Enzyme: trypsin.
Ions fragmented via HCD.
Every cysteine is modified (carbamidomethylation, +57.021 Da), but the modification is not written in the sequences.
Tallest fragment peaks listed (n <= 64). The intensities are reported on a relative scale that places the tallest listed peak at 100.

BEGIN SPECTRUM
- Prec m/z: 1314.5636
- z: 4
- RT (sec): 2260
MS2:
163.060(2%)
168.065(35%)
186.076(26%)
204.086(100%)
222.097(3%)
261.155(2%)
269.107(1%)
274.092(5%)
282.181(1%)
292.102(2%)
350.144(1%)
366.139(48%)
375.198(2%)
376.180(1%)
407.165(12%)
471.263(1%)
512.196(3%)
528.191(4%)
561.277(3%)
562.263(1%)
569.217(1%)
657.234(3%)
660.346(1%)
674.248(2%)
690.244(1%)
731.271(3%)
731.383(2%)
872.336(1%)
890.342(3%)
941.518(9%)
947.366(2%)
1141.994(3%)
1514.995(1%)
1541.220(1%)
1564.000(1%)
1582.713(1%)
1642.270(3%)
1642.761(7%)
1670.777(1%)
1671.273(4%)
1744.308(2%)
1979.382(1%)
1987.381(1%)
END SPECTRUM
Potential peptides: unassigned
Observed mass: 5254.225 Da